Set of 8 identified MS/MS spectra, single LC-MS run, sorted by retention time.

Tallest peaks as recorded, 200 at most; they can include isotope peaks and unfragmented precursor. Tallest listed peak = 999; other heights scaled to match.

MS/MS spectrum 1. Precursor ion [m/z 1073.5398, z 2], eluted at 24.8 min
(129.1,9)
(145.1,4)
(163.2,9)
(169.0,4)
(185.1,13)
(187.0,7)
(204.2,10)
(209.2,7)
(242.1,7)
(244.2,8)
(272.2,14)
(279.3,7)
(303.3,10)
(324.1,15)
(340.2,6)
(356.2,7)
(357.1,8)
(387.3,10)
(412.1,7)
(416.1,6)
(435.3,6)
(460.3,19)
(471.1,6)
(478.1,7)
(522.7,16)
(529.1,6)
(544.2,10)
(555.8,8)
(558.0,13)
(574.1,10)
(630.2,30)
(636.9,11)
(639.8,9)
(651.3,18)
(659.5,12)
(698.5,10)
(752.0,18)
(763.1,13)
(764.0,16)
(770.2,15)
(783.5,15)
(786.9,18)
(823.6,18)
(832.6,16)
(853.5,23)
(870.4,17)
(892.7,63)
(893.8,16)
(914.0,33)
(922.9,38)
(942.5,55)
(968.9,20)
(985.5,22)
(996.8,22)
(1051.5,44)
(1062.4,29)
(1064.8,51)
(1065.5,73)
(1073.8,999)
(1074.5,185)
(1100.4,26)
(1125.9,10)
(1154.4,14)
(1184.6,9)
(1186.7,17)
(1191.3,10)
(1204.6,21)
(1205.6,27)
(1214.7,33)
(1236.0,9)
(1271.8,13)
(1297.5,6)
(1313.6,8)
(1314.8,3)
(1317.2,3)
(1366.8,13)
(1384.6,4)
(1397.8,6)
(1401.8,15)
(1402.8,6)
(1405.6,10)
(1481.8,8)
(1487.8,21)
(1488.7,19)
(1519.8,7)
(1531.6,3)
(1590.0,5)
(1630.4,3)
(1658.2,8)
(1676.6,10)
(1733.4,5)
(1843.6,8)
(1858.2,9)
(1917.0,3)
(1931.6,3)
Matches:
* SKSPASTSSVNGTPGSQLSTPR 99%
Calculated mass: 2145.0662 Da
Error: -0.5 ppm
Residues whose order the peaks leave open: S1-S3, P4-T7, N11-T13, P14-L18, S19-T20, P21-R22
Annotated peaks:
y(2): 272.2
b(3): 303.3
y(3)-NH3: 356.2
y(4): 460.3
y(19)^2: 922.9
y(9): 942.5
prec-H2O^2: 1064.8
prec-NH3^2: 1065.5
b(13)-H2O: 1186.7
b(13): 1204.6
y(12): 1214.7
y(13): 1313.6
y(13) M+1: 1314.8
y(15): 1487.8
y(15) M+1: 1488.7

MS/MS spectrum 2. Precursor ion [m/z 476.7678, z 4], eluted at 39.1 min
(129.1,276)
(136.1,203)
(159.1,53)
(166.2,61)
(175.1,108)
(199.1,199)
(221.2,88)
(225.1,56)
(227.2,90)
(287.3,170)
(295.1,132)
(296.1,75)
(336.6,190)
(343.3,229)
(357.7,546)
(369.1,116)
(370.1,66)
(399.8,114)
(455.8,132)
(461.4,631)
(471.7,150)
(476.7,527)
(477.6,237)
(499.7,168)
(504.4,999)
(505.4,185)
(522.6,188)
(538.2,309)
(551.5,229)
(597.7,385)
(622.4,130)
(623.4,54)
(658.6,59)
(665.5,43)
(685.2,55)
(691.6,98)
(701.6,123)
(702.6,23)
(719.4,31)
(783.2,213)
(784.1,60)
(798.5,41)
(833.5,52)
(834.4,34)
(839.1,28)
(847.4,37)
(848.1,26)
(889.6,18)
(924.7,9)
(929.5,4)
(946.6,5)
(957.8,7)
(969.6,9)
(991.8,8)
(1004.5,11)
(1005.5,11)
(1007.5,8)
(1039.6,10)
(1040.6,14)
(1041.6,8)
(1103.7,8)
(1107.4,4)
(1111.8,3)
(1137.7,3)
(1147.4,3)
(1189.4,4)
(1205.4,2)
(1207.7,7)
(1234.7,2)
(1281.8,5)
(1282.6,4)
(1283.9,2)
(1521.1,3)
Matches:
* LPEYSAHVPAGGRAPLLR 99%
Calculated mass: 1903.0428 Da
Error: -0.4 ppm
Residues whose order the peaks leave open: S5-A6, A10-L17
Annotated peaks:
imm(Y): 136.1
y(1): 175.1
y(10)^3: 336.6
b(7)^2: 399.8
y(9)^2: 455.8
y(10)^2: 504.4
y(15)^3: 522.6
y(5)-H2O: 551.5
y(17)^3: 597.7
y(12)^2: 622.4
y(14)^2: 701.6
y(15)^2: 783.2
b(7): 798.5
y(16)^2: 847.4

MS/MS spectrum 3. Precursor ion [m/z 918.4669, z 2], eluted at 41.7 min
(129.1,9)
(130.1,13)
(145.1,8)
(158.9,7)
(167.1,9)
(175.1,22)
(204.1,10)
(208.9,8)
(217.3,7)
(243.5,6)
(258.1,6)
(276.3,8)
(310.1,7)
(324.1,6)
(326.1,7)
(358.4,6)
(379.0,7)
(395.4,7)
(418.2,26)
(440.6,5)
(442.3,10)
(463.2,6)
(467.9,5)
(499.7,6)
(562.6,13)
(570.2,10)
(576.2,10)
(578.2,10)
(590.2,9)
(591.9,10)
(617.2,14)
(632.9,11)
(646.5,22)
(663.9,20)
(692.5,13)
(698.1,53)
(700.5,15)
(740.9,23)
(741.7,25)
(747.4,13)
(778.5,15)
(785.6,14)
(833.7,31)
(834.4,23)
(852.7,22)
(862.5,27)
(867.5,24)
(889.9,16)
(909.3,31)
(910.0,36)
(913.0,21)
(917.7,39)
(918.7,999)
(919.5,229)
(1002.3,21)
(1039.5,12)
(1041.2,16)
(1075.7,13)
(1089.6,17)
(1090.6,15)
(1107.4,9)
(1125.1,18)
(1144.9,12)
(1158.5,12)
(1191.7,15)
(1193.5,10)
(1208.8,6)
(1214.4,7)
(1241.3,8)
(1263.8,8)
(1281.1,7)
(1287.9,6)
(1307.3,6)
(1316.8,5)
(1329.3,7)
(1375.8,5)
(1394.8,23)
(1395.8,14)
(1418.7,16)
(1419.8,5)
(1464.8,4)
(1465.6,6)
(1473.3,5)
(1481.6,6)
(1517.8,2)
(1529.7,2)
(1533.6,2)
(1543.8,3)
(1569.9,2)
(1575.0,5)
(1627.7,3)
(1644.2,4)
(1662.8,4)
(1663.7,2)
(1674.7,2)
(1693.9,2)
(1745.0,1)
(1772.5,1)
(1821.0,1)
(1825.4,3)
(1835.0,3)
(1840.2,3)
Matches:
* LGPSSPAHSGALDLDGVSR 99%
Calculated mass: 1834.9173 Da
Error: +1.0 ppm
Residues whose order the peaks leave open: L1-G2, P3-S4, P6-H8, G10-L12, L14-D15, G16-V17
Annotated peaks:
y(1): 175.1
y(4): 418.2
b(5): 442.3
y(6): 646.5
y(14)^2: 698.1
y(15)^2: 741.7
b(8): 747.4
y(17)^2: 833.7
b(9): 834.4
prec-H2O^2: 909.3
y(10): 1002.3
b(12): 1075.7
y(11): 1089.6
y(11) M+1: 1090.6
y(14): 1394.8
y(14) M+1: 1395.8
b(15): 1418.7
b(15) M+1: 1419.8
y(15): 1481.6
b(17): 1575.0

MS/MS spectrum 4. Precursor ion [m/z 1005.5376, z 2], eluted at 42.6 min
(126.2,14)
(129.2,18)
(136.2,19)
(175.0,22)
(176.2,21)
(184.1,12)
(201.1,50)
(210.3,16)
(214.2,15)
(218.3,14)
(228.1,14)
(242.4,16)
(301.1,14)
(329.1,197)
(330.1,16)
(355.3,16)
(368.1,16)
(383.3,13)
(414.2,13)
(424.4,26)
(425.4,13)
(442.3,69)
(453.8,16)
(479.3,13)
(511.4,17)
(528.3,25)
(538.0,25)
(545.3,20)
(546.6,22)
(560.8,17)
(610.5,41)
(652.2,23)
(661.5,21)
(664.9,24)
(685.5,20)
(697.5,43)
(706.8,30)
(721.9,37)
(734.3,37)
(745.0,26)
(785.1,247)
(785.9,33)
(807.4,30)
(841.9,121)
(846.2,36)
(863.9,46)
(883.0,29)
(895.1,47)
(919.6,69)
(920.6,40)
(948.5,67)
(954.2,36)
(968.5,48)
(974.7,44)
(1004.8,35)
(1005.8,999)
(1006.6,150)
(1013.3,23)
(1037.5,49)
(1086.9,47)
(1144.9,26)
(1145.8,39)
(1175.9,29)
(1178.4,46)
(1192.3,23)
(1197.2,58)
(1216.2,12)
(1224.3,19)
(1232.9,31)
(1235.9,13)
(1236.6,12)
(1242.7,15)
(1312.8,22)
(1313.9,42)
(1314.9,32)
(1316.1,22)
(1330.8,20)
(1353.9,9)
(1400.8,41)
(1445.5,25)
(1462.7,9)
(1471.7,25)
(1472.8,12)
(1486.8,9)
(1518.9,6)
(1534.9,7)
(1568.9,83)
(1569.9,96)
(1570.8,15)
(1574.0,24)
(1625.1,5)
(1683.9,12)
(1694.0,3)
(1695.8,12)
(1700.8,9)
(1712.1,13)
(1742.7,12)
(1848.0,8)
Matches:
* SLQLPASPAPEPSTRPAYK 99%
Calculated mass: 2009.0582 Da
Error: +1.2 ppm
Residues whose order the peaks leave open: S1-L2, P8-A9, P10-E11, P12-A17, Y18-K19
Annotated peaks:
y(1)-H2O: 129.2
imm(Y): 136.2
b(2): 201.1
a(3): 301.1
b(3): 329.1
a(4): 414.2
b(4)-H2O: 424.4
b(4): 442.3
a(5): 511.4
b(6): 610.5
b(7): 697.5
y(15)^2: 785.1
y(16)^2: 841.9
y(8): 919.6
y(8) M+1: 920.6
y(10): 1145.8
y(12): 1313.9
y(12) M+1: 1314.9
y(13): 1400.8
y(14): 1471.7
y(14) M+1: 1472.8
y(15): 1568.9
y(15) M+1: 1569.9
b(17)-NH3: 1683.9
b(17): 1700.8

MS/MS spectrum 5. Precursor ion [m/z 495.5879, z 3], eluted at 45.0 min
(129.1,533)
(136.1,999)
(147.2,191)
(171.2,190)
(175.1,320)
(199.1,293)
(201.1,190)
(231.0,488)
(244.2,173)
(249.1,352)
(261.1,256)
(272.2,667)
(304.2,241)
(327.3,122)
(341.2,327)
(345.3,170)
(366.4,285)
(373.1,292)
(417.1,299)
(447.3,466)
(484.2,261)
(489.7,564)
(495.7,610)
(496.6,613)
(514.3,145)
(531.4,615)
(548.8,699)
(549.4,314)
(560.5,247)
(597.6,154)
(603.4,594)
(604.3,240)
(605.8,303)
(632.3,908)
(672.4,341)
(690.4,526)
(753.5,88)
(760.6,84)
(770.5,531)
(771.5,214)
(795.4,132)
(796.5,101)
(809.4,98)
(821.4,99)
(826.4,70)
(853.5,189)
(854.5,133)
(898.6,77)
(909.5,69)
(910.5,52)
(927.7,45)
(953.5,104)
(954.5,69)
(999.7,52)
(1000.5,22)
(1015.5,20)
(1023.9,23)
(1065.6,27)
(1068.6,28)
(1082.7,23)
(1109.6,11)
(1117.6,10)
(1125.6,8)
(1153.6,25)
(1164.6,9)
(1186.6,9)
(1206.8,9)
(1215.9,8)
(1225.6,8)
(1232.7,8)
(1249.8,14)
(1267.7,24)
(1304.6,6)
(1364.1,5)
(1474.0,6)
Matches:
* RALFDSYTNLER 99%
Calculated mass: 1483.7419 Da
Error: -0.0 ppm
Residues whose order the peaks leave open: R1-L3, F4-D5
Annotated peaks:
a(1): 129.1
imm(Y): 136.1
b(3)^2: 171.2
y(1): 175.1
y(2): 304.2
b(3): 341.2
y(3): 417.1
prec-H2O^3: 489.7
y(4)-NH3: 514.3
y(4): 531.4
b(5): 603.4
b(5) M+1: 604.3
y(5): 632.3
b(6)-H2O: 672.4
b(6): 690.4
y(6): 795.4
b(7): 853.5
b(7) M+1: 854.5
b(9): 1068.6
a(10): 1153.6

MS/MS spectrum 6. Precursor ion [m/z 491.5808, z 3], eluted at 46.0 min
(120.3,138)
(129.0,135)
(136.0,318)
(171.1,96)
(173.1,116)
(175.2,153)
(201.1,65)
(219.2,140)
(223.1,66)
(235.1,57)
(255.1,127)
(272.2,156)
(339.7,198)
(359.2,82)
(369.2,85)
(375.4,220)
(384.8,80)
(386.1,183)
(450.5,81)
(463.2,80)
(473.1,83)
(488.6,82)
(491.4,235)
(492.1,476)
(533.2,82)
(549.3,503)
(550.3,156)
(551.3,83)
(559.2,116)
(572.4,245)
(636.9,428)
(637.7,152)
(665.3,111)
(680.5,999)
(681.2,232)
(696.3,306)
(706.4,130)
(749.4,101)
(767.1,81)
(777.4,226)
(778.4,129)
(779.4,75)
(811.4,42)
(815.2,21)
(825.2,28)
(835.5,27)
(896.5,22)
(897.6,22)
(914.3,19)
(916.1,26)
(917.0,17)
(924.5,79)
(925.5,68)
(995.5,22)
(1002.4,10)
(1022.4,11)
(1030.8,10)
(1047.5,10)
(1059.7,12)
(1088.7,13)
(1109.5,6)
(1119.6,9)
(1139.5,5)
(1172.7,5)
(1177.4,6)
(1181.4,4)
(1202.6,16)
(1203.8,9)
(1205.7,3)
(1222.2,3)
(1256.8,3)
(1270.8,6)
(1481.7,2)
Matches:
* LSSRDFAFYNPR 99%
Calculated mass: 1471.7208 Da
Error: -0.2 ppm
Residues whose order the peaks leave open: S3-R4
Annotated peaks:
imm(F): 120.3
imm(Y): 136.0
a(2): 173.1
y(1): 175.2
b(2): 201.1
b(4)^2: 223.1
y(2)-NH3: 255.1
y(2): 272.2
y(3)-NH3: 369.2
y(3): 386.1
b(8)^2: 463.2
y(4): 549.3
y(4) M+1: 550.3
b(5): 559.2
y(10)^2: 636.9
y(11)^2: 680.5
y(5): 696.3
b(6): 706.4
b(7): 777.4
b(7) M+1: 778.4
b(8): 924.5

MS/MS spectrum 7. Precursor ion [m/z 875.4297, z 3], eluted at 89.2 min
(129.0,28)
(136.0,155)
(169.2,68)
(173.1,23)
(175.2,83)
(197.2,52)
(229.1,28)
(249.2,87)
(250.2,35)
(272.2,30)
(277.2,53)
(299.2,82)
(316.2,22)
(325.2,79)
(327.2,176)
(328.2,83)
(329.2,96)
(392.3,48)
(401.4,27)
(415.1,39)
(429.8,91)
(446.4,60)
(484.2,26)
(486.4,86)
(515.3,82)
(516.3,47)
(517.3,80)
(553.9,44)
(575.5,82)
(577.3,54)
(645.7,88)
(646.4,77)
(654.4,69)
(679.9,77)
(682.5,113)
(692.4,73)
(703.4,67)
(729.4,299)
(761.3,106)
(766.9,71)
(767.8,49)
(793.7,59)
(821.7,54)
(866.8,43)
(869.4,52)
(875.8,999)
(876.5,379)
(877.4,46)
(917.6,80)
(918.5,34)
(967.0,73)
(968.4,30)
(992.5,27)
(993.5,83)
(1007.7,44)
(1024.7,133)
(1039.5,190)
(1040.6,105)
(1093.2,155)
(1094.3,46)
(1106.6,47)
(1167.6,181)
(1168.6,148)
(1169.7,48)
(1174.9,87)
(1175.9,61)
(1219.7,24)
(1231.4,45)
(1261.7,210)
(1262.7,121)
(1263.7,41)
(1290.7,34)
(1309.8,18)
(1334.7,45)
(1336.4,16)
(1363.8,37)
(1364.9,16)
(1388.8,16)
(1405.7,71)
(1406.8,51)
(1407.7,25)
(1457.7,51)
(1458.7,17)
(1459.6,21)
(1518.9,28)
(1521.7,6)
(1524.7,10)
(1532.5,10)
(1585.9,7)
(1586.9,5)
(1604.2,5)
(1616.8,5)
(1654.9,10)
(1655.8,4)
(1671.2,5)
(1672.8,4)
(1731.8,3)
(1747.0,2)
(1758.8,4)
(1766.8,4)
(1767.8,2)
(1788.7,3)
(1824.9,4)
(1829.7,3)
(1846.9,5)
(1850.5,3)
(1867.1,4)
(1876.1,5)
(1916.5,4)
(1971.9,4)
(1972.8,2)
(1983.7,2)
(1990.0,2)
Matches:
* YLDSLRVPDSDPVQYDFVWGPR 99%
Calculated mass: 2623.2707 Da
Error: -1.3 ppm
Residues whose order the peaks leave open: S4-D11, Y15-D16, F17-V18
Annotated peaks:
imm(Y): 136.0
y(1): 175.2
a(2): 249.2
y(2): 272.2
b(2): 277.2
y(3): 329.2
b(3): 392.3
y(4): 515.3
b(12)^2: 679.9
y(11)^2: 682.5
b(13)^2: 729.4
y(6): 761.3
b(14)^2: 793.7
prec-H2O^3: 869.4
y(8): 1039.5
y(8) M+1: 1040.6
y(9): 1167.6
y(9) M+1: 1168.6
y(20)^2: 1174.9
y(21)^2: 1231.4
b(11): 1261.7
b(11) M+1: 1262.7
y(11): 1363.8
y(11) M+1: 1364.9
b(13): 1457.7
b(13) M+1: 1458.7
b(14): 1585.9
b(14) M+1: 1586.9

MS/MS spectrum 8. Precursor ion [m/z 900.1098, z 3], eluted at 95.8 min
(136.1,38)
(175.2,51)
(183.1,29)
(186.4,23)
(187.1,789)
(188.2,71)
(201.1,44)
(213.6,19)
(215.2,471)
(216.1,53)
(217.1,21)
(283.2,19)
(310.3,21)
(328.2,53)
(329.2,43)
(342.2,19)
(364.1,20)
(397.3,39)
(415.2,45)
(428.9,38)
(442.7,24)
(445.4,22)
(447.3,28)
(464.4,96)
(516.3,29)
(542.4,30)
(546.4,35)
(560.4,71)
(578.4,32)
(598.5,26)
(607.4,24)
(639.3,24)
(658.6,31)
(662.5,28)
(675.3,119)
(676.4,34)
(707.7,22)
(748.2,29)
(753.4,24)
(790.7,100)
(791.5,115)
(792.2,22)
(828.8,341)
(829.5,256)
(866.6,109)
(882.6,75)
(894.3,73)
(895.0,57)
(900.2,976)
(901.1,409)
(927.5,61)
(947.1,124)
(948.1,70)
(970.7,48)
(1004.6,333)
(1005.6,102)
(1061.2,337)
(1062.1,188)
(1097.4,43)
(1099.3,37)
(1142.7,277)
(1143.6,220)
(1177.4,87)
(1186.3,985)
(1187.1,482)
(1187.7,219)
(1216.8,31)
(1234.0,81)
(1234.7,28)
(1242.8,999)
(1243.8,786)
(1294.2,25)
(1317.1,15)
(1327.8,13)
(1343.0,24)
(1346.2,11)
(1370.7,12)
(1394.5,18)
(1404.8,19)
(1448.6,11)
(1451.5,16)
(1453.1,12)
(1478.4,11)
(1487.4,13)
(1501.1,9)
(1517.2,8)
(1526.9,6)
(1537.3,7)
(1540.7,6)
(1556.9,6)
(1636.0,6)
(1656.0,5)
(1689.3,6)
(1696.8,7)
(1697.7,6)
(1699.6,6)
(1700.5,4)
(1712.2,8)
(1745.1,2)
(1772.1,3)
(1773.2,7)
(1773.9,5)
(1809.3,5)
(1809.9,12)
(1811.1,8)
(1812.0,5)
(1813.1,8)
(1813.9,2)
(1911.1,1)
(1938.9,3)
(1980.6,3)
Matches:
* TIISYIDEQFERYLHDESGLNR 99%
Calculated mass: 2697.3035 Da
Error: +1.5 ppm
Residues whose order the peaks leave open: Q9-L14, H15-D16, S18-N21
Annotated peaks:
imm(Y): 136.1
y(1): 175.2
a(2): 187.1
b(2): 215.2
b(3)-H2O: 310.3
b(3): 328.2
b(4)-H2O: 397.3
b(4): 415.2
y(8)^2: 464.4
y(5): 546.4
b(5)-H2O: 560.4
b(5): 578.4
y(6): 675.3
y(6) M+1: 676.4
y(19)^3: 791.5
y(20)^3: 828.8
y(21)^3: 866.6
y(14)^2: 882.6
prec-H2O^3: 894.3
y(8): 927.5
y(15)^2: 947.1
y(16)^2: 1004.6
y(17)^2: 1061.2
y(18)^2: 1142.7
y(19)-H2O^2 or y(19)-NH3^2: 1177.4
y(19)^2: 1186.3
y(20)-H2O^2 or y(20)-NH3^2: 1234.0
y(20)^2: 1242.8

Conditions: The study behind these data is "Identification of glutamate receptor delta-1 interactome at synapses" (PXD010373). The sample was prepared from Mus musculus. Sample conditions: strain: Swiss; material: brain synaptic membrane fraction; time: postnatal day 15; extract: immunoprecipitation, on-bead tryptic digest. The sample was digested using trypsin. Spectra were recorded on Orbitrap Fusion Lumos using HCD fragmentation. Fragment m/z values are accurate only to about 0.5.